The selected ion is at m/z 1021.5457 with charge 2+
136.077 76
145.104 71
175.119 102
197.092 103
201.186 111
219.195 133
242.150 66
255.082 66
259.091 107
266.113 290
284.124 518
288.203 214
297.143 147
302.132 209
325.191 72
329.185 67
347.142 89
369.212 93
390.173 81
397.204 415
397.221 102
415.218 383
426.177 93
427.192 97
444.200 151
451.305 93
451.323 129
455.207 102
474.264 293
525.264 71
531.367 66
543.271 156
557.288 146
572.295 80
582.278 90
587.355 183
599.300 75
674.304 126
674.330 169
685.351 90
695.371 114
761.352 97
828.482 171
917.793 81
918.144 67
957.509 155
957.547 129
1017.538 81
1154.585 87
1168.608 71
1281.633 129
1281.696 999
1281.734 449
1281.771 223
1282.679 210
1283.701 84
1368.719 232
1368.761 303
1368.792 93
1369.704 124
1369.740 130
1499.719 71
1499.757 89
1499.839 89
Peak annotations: 175.119 y1; 288.203 y2; 474.264 y4; 587.355 y5; 828.482 y7; 957.547 y8; 1281.734 y11; 1368.761 y12; 302.132 b3; 415.218 b4; 543.271 b5; 674.330 b6; 761.352 b7; 197.092 b2-H2O; 284.124 b3-H2O; 397.204 b4-H2O; 525.264 b5-H2O; 329.185 internal SLQ; 695.371 internal PQVEQI
Best candidate: [+42.0106]-ATSLQMSPQVEQILGEIR, very strong
Mods: acetylation on the N-terminus | Mass error: +12.5 ppm | Backbone bonds with an ion: 11 of 17 | Measured neutral mass: 2041.077 Da | Order taken from the database: A1-S3, P8-V10, Q12-I13, G15-E16

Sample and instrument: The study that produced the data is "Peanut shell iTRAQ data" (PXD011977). Sample: Arachis hypogaea. Experimental condition: run type: fraction series; material: shell; extract: high-pH reversed-phase peptide fraction; itraq channels: mixed treatment conditions. The digest was prepared with trypsin. The experiment used TripleTOF 5600 as its mass spectrometer.